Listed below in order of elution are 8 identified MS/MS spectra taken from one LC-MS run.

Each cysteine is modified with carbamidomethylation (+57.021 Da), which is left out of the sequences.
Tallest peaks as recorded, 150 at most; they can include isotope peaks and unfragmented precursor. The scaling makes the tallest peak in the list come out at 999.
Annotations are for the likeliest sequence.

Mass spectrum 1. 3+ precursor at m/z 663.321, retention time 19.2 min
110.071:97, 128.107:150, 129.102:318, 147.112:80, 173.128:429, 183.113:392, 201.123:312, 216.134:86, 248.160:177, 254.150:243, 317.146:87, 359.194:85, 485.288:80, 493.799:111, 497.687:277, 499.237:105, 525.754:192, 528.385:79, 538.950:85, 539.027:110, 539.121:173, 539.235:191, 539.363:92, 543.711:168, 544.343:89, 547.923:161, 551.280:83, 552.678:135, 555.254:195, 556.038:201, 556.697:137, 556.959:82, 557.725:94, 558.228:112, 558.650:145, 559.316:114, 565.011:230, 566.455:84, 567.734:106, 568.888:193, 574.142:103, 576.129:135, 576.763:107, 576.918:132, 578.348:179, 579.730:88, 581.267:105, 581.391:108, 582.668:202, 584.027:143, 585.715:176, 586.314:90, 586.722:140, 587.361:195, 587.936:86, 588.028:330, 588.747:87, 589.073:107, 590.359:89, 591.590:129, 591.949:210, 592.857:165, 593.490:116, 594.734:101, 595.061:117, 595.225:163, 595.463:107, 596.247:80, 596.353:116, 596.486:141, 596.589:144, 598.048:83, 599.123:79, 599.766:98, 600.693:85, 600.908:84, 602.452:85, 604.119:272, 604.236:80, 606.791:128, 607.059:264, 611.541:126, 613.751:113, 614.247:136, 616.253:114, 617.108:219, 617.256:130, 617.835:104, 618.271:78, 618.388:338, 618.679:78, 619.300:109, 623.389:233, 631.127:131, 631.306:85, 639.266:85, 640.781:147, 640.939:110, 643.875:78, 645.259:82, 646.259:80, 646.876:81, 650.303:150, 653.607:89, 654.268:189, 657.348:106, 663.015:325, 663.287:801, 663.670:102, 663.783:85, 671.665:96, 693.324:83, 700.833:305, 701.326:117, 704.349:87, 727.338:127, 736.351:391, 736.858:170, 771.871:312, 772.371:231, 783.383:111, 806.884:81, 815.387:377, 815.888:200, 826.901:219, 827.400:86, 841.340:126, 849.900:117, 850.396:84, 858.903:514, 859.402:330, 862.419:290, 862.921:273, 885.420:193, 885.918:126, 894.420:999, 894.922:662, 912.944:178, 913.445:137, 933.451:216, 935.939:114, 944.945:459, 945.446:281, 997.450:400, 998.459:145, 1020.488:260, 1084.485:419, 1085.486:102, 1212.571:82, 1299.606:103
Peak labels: 147.112 is y1 +K | 248.160 is y2 +T | 997.450 is y9 | 1084.485 is y10 +S | 1212.571 is y11 +K | 606.791 is y11^2 | 1299.606 is y12 +S | 650.303 is y12^2 | 700.833 is y13^2 +T | 736.351 is y14^2 +A | 771.871 is y15^2 +A | 815.387 is y16^2 +S | 858.903 is y17^2 +S | 894.420 is y18^2 +A | 944.945 is y19^2 +T | 201.123 is b2 +VT | 359.194 is b4 +AS | 129.102 is y1-18 | 933.451 is y9-64 | 1020.488 is y10-64 | 704.349 is y14-64^2 | 783.383 is y16-64^2 | 826.901 is y17-64^2 | 849.900 is y17-18^2 | 862.419 is y18-64^2 | 885.420 is y18-18^2 | 912.944 is y19-64^2 | 935.939 is y19-18^2 | 183.113 is b2-18 | 254.150 is b3-18 | 173.128 is a2 | 317.146 is internal-ASSA | 736.858 is y14^2 iso1 | 772.371 is y15^2 iso1 | 815.888 is y16^2 iso1 | 827.400 is y17-64^2 iso1 | 850.396 is y17-18^2 iso1 | 859.402 is y17^2 iso1 | 862.921 is y18-64^2 iso1 | 885.918 is y18-18^2 iso1 | 894.922 is y18^2 iso1 | 913.445 is y19-64^2 iso1 | 945.446 is y19^2 iso1 | 998.459 is y9 iso1 | 1085.486 is y10 iso1
Possible sequences:
#1 VTASSAATSKSPSM[+15.9949]STTETK (firm, 99%)
Modifications: oxidation on M14
Calculated mass: 1986.9416 Da
Matched intensity: 44%

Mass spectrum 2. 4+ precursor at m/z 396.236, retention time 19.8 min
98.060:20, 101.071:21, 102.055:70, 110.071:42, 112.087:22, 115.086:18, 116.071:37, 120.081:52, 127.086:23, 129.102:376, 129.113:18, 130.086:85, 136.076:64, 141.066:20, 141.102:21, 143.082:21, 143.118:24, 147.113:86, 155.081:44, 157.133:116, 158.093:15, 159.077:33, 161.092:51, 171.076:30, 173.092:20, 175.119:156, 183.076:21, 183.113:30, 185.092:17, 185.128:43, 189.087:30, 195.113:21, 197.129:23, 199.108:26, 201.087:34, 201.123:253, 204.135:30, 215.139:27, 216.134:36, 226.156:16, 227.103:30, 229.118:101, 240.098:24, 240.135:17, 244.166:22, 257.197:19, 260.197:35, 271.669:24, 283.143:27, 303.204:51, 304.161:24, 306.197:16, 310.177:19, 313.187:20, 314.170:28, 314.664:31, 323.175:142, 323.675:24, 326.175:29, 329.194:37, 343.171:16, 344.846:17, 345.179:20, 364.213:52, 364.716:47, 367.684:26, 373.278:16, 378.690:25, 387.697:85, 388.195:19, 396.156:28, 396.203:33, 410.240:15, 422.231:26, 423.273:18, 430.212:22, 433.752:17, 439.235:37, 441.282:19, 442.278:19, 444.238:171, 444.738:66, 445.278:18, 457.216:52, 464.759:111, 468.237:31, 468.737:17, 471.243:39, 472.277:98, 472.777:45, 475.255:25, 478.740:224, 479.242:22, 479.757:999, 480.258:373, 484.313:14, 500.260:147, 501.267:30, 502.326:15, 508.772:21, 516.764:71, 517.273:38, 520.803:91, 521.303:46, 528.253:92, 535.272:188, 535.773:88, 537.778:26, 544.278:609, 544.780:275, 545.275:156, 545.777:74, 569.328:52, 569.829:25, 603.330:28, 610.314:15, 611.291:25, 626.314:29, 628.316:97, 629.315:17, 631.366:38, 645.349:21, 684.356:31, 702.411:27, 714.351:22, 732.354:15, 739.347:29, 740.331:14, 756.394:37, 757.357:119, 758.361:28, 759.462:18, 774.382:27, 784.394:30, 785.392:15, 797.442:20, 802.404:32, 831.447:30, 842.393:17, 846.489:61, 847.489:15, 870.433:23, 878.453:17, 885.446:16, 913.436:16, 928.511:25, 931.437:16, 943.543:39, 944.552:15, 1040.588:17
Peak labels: 147.113 is y1 +K | 260.197 is y2 +L | 373.278 is y3 +L | 502.326 is y4 +E | 631.366 is y5 +E | 759.462 is y6 +K | 846.489 is y7 +S | 943.543 is y8 +P | 472.277 is y8^2 | 520.803 is y9^2 +P | 569.328 is y10^2 +P | 189.087 is b2 +TS | 445.278 is b4 +KK | 271.669 is b5^2 +P | 129.102 is y1-18 | 130.086 is y1-17 | 484.313 is y4-18 | 171.076 is b2-18 | 161.092 is a2 | 102.055 is imm E | 472.777 is y8^2 iso1 | 521.303 is y9^2 iso1 | 569.829 is y10^2 iso1 | 847.489 is y7 iso1 | 944.552 is y8 iso1
Possible sequences:
#1 TSKKPPPSKEELLK (good, 90%)
Modifications: none
Calculated mass: 1580.9138 Da
Matched intensity: 16%

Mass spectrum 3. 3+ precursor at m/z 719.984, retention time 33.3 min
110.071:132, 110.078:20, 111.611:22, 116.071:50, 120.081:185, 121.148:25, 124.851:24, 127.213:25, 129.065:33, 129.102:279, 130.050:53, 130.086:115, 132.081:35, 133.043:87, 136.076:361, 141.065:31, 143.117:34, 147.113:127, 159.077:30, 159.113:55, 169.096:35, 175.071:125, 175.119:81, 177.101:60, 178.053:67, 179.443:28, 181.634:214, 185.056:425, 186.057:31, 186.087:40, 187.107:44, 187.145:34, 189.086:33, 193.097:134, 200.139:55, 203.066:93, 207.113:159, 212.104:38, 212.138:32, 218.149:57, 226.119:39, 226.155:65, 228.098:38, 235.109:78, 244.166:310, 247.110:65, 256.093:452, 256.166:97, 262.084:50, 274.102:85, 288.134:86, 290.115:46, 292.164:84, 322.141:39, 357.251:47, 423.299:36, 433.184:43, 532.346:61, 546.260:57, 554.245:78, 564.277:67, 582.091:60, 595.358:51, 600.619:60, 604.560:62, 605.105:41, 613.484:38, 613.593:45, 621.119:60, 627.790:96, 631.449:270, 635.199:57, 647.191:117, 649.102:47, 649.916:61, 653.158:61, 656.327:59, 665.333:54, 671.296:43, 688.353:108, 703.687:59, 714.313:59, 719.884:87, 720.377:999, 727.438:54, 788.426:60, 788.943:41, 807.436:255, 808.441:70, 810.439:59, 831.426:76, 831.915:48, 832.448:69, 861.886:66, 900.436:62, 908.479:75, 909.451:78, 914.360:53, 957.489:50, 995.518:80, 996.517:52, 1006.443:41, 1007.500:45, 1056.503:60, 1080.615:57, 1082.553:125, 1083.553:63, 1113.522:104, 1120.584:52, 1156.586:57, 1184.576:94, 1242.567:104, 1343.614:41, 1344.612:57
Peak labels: 147.113 is y1 +K | 244.166 is y2 +P | 357.251 is y3 +L | 595.358 is y5 +HT | 807.436 is y7 +PD | 908.479 is y8 +T | 995.518 is y9 +S | 1082.553 is y10 +S | 1242.567 is y11 +C | 1343.614 is y12 +T | 203.066 is b2 +DS | 274.102 is b3 +A | 129.102 is y1-18 | 130.086 is y1-17 | 226.155 is y2-18 | 185.056 is b2-18 | 256.093 is b3-18 | 175.071 is a2 | 714.313 is prec-17^3 | 322.141 is internal-SAY | 564.277 is internal-PDHTL | 110.071 is imm H | 120.081 is imm F | 133.043 is imm C(cam) | 136.076 is imm Y | 186.057 is b2-18 iso1 | 808.441 is y7 iso1 | 996.517 is y9 iso1 | 1083.553 is y10 iso1 | 1344.612 is y12 iso1
Possible sequences:
#1 DSAYGSFSTCSSTPDHTLPK (firm, 99%)
Modifications: only the fixed ones
Calculated mass: 2156.9321 Da
Matched intensity: 40%

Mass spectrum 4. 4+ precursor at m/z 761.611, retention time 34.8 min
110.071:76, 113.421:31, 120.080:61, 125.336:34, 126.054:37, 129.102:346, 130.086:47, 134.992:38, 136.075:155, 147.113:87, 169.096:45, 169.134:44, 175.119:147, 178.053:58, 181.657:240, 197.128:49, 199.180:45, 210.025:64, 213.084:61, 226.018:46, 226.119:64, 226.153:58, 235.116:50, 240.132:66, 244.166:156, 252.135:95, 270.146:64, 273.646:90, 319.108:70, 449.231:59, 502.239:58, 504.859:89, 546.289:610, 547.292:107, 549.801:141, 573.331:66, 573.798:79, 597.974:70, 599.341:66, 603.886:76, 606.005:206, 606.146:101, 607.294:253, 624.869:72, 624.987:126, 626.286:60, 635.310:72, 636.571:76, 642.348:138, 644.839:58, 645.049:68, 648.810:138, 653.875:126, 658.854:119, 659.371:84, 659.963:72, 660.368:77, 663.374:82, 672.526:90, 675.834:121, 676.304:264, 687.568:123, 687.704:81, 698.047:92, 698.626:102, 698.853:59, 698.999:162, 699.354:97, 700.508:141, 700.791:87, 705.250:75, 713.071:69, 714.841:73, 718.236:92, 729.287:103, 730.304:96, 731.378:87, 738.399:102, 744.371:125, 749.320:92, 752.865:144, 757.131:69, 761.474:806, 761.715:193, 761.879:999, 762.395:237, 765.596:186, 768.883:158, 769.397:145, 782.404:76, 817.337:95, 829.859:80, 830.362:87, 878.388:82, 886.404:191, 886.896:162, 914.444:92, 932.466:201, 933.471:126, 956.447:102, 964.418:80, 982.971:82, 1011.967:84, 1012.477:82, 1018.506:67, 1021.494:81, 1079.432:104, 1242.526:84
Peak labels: 147.113 is y1 +K | 449.231 is y5 | 546.289 is y6 +P | 273.646 is y6^2 | 659.371 is y7 +I | 932.466 is y10 +GSE | 730.304 is b6 | 817.337 is b7 +S | 964.418 is b8 +F | 1079.432 is b9 +D | 1242.526 is b10 +Y | 829.859 is b14^2 | 886.404 is b15^2 +L | 129.102 is y1-18 | 130.086 is y1-17 | 642.348 is y7-17 | 914.444 is y10-18 | 1011.967 is b18-18^2 | 252.135 is internal-PAT-18 | 270.146 is internal-PAT | 120.080 is imm F | 136.075 is imm Y | 547.292 is y6 iso1 | 830.362 is b14^2 iso1 | 933.471 is y10 iso1 | 1012.477 is b18-18^2 iso1
Possible sequences:
#1 SQNREDSFDYSKSNLPATAGSEIPGGSTK (good, 90%)
Modifications: none
Calculated mass: 3042.4167 Da
Matched intensity: 26%

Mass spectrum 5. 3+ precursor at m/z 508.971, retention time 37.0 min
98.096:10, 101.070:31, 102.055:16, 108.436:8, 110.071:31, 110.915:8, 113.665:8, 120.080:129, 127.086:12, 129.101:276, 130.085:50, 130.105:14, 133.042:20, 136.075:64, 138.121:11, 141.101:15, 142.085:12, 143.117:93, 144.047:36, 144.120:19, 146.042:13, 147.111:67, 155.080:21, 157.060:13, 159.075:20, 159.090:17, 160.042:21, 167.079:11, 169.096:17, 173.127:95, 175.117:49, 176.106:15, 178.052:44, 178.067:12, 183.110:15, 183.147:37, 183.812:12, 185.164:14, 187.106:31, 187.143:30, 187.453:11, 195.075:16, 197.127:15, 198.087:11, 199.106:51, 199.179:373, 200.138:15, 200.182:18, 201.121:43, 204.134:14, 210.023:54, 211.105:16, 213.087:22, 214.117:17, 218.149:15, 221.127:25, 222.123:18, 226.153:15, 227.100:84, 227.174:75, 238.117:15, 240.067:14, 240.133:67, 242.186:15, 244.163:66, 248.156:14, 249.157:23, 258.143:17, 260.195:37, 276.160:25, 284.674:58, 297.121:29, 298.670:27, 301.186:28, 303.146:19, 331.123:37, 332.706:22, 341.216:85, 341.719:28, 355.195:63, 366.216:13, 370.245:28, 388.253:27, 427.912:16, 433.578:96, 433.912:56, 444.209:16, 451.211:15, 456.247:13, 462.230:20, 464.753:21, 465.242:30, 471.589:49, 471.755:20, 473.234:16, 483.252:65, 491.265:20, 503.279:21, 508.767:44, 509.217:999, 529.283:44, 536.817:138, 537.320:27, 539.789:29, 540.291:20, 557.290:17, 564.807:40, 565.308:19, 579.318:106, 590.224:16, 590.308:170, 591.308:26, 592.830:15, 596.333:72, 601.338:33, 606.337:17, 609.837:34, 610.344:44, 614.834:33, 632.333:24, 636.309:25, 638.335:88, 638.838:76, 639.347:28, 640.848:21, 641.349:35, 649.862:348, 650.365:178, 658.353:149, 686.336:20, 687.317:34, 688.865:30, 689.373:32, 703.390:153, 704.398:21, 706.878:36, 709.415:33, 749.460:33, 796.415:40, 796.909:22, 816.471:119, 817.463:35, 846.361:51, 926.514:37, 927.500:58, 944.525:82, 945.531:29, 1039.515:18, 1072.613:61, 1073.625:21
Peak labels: 147.111 is y1 +K | 260.195 is y2 +L | 388.253 is y3 +Q | 503.279 is y4 +D | 590.308 is y5 +S | 703.390 is y6 +L | 816.471 is y7 +I | 944.525 is y8 +Q | 1072.613 is y9 +K | 536.817 is y9^2 | 601.338 is y10^2 +E | 649.862 is y11^2 +P | 433.578 is y11^3 | 227.174 is b2 +LI | 709.415 is b6 | 129.101 is y1-18 | 130.085 is y1-17 | 242.186 is y2-18 | 926.514 is y8-18 | 927.500 is y8-17 | 592.830 is y10-17^2 | 641.349 is y11-17^2 | 199.179 is a2 | 331.123 is internal-SDQ | 355.195 is internal-PEK | 483.252 is internal-PEKQ | 596.333 is internal-PEKQI | 101.070 is imm Q | 102.055 is imm E | 130.105 is y1-18 iso1 | 200.182 is a2 iso1 | 433.912 is y11^3 iso1 | 537.320 is y9^2 iso1 | 591.308 is y5 iso1 | 650.365 is y11^2 iso1 | 704.398 is y6 iso1 | 945.531 is y8 iso1 | 1073.625 is y9 iso1
Possible sequences:
#1 LIPEKQILSDQLK (firm, 99%)
Modifications: none
Calculated mass: 1523.8923 Da
Matched intensity: 40%

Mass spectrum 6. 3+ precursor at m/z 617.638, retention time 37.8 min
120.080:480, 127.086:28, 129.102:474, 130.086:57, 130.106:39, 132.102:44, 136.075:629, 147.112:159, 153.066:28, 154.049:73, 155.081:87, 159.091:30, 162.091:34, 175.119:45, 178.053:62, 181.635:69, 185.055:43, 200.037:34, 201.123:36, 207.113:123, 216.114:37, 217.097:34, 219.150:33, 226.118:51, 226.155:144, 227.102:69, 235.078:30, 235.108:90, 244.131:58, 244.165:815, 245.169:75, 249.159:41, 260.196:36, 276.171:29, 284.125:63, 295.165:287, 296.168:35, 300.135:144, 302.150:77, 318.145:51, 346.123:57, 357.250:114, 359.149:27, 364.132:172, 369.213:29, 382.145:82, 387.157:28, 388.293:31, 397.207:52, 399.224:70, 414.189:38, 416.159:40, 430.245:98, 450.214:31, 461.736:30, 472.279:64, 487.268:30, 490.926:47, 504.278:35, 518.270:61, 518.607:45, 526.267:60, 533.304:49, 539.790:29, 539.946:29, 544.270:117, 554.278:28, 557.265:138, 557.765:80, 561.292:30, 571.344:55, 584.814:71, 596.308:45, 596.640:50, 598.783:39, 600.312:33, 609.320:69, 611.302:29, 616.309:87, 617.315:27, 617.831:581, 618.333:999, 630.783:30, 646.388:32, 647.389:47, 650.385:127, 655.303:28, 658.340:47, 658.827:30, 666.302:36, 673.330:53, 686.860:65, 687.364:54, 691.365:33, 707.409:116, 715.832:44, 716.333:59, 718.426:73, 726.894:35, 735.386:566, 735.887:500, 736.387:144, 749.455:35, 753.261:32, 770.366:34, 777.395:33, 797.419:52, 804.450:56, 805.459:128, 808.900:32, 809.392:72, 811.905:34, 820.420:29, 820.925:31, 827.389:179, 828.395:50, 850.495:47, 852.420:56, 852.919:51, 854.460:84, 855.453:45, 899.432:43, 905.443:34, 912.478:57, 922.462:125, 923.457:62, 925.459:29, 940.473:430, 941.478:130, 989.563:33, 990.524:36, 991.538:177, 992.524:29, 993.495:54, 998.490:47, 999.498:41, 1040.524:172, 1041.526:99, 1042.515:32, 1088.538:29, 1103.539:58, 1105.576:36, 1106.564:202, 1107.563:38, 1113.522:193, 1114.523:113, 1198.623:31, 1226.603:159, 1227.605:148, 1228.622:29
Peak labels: 147.112 is y1 +K | 244.165 is y2 +P | 357.250 is y3 +I | 472.279 is y4 +D | 571.344 is y5 +V | 399.224 is y7^2 +PE | 854.460 is y8 +G | 1040.524 is y10 +GE | 584.814 is y11^2 +K | 686.860 is y13^2 +GF | 735.386 is y14^2 +P | 808.900 is y15^2 +M[+15.9949] | 852.420 is y16^2 +S | 235.108 is b2 +FS | 382.145 is b3 +M[+15.9949] | 129.102 is y1-18 | 130.086 is y1-17 | 226.155 is y2-18 | 820.420 is y16-64^2 | 217.097 is b2-18 | 318.145 is b3-64 | 364.132 is b3-18 | 207.113 is a2 | 596.308 is prec-64^3 | 284.125 is internal-EGP | 302.150 is internal-PGF | 430.245 is internal-PGFK | 487.268 is internal-PGFKG | 554.278 is internal-PEVDI | 616.309 is internal-PGFKGE | 120.080 is imm F | 130.106 is y1-18 iso1 | 245.169 is y2 iso1 | 596.640 is prec-64^3 iso1 | 617.315 is internal-PGFKGE iso1 | 687.364 is y13^2 iso1 | 735.887 is y14^2 iso1 | 736.387 is y14^2 iso2 | 820.925 is y16-64^2 iso1 | 852.919 is y16^2 iso1 | 1041.526 is y10 iso1
Possible sequences:
#1 FSM[+15.9949]PGFKGEGPEVDIPK (firm, 99%)
Modifications: oxidation on M3
Calculated mass: 1849.8920 Da
Matched intensity: 38%

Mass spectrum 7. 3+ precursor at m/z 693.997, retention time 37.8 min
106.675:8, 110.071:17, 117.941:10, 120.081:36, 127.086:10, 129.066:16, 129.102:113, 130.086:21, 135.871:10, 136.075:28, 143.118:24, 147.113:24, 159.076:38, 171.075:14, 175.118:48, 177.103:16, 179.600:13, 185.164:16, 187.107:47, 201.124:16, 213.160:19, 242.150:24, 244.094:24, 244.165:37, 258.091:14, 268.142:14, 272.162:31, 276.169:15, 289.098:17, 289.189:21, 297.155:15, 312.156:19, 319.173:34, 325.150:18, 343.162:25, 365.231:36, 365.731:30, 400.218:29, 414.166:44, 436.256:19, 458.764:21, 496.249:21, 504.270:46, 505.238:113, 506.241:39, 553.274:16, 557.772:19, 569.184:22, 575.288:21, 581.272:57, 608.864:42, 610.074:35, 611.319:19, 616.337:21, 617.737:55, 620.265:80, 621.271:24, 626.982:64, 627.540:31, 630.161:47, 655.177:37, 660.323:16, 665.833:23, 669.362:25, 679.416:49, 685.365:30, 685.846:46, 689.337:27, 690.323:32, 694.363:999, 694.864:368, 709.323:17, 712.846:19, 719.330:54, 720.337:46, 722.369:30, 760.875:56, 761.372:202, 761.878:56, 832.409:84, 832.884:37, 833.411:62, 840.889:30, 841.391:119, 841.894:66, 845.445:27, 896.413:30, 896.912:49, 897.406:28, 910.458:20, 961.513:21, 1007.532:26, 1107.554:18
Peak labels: 175.118 is y1 +R | 319.173 is y3 +SG | 505.238 is y5 +GE | 620.265 is y6 +D | 719.330 is y7 +V | 832.409 is y8 +L | 760.875 is y14^2 | 840.889 is y15^2 +C | 159.076 is b2 +TG | 272.162 is b3 +L | 400.218 is b4 +Q | 660.323 is y12-17^2 | 896.413 is y16-17^2 | 244.165 is a3 | 414.166 is internal-PSND | 120.081 is imm F | 506.241 is y5 iso1 | 621.271 is y6 iso1 | 720.337 is y7 iso1 | 833.411 is y8 iso1 | 896.912 is y16-17^2 iso1 | 897.406 is y16-17^2 iso2
Possible sequences:
#1 TGLQCPSNDFKLVDGESGR (firm, 99%)
Modifications: only the fixed ones
Calculated mass: 2078.9691 Da
Matched intensity: 22%

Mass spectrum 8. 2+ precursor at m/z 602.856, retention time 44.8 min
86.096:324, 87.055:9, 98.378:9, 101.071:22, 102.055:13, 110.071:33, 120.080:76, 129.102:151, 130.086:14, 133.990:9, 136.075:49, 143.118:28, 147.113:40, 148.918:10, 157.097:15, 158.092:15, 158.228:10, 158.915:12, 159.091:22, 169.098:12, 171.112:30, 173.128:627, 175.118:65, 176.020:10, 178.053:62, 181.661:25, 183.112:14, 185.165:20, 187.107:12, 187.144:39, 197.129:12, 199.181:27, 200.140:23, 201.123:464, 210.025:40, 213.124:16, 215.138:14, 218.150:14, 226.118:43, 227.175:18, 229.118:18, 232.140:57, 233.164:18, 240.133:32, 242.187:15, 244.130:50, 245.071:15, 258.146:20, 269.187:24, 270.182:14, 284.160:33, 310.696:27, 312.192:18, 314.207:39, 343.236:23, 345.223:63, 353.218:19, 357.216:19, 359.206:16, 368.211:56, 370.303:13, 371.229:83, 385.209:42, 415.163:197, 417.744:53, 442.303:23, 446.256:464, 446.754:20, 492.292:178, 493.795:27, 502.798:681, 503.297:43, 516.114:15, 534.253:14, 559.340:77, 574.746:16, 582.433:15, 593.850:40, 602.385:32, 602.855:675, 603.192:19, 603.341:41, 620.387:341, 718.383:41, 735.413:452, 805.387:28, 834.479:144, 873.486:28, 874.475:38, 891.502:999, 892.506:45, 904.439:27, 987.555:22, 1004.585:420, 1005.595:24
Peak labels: 175.118 is y1 +R | 232.140 is y2 +G | 345.223 is y3 +L | 492.292 is y4 +F | 620.387 is y5 +K | 310.696 is y5^2 | 735.413 is y6 +D | 368.211 is y6^2 | 834.479 is y7 +V | 417.744 is y7^2 | 891.502 is y8 +G | 446.256 is y8^2 | 1004.585 is y9 +I | 502.798 is y9^2 | 559.340 is y10^2 +L | 201.123 is b2 +SL | 314.207 is b3 +I | 371.229 is b4 +G | 357.216 is b7^2 +VDK | 158.092 is y1-17 | 718.383 is y6-17 | 359.206 is y6-18^2 | 873.486 is y8-18 | 874.475 is y8-17 | 987.555 is y9-17 | 493.795 is y9-18^2 | 183.112 is b2-18 | 353.218 is b4-18 | 173.128 is a2 | 343.236 is a4 | 593.850 is prec-18^2 | 602.855 is prec^2 | 129.102 is internal-GV-28 | 143.118 is internal-IG-28 | 157.097 is internal-GV | 171.112 is internal-IG | 199.181 is internal-LI-28 | 227.175 is internal-LI | 244.130 is internal-DK | 270.182 is internal-IGV | 385.209 is internal-IGVD | 86.096 is imm L/I | 120.080 is imm F | 446.754 is y8^2 iso1 | 503.297 is y9^2 iso1 | 892.506 is y8 iso1 | 1005.595 is y9 iso1
Possible sequences:
#1 SLIGVDKFLGR (firm, 99%)
Modifications: none
Calculated mass: 1203.6976 Da
Matched intensity: 85%

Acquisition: The sample was prepared from Mus musculus. Digestion of the proteins employed trypsin. Instrument = Orbitrap Eclipse; fragmentation = HCD.